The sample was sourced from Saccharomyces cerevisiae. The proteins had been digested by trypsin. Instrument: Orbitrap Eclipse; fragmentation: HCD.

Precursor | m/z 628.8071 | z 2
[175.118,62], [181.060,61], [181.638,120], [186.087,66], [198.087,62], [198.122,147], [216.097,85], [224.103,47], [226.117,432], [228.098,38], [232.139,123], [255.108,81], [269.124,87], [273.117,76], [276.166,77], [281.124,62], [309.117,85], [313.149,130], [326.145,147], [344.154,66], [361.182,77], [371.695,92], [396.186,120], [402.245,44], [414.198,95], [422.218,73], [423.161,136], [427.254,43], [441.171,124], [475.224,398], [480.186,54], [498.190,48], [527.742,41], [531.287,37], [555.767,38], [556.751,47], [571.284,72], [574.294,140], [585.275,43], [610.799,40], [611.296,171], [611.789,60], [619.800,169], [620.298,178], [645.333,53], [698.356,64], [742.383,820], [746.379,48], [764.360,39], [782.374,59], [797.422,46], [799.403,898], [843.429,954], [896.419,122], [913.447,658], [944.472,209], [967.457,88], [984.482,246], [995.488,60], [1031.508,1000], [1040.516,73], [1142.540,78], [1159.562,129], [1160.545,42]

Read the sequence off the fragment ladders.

The neutral mass of the precursor (m/z 628.8071, 2+) is 1255.600 Da.

The y ions, taken from the C-terminus, build up from water plus a proton (19.018):
y1 175.118: +156.100 = R
y2 232.139: +57.021 = G
y3 361.182: +129.043 = E
y4 475.224: +114.042 = N
y5 574.294: +99.070 = V
y6 645.333: +71.039 = A
y7 742.383: +97.050 = P
y8 799.403: +57.020 = G
y9 913.447: +114.044 = N
y10 984.482: +71.035 = A
Taking the last y ion from MH+ leaves 272.12 = an unread stretch

b series, N-terminal residue first, counted from a proton (1.007):
b ion 186.087: +185.080 = possibly A + N, or G + Q (order not shown)
b ion 273.117: +87.030 = S
b ion 344.154: +71.037 = A
b ion 782.374: +438.220 = an unread stretch
b ion 896.419: +114.045 = N
Step from the final b ion to the whole peptide (MH+ - H2O): 342.18 = possibly R + W (order not shown)

So far the sequence reads <gap 185.080>SANGPAVNEGR, with masses in place of the unread parts.

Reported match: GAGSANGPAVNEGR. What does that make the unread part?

GAG accounts for the 185.080 gap (calc. 185.080).
The whole peptide comes to 1255.591 Da, against 1255.600 measured.

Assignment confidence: 0.90
Ions assigned:
175.118,y1
232.139,y2
361.182,y3
475.224,y4
574.294,y5
645.333,y6
742.383,y7
371.695,y7++
799.403,y8
913.447,y9
984.482,y10
186.087,b3
273.117,b4
344.154,b5
782.374,b10
896.419,b11
967.457,y10-NH3
527.742,y11-NH3++
555.767,y12-H2O++
255.108,b4-H2O
326.145,b5-H2O
441.171,b6-NH3
498.190,b7-NH3
764.360,b10-H2O
619.800,parent-H2O++
198.087,AGS-H2O internal
216.097,AGS internal
226.117,GPA internal
269.124,NGP internal
414.198,AVNE internal
620.298,parent-H2O++ iso1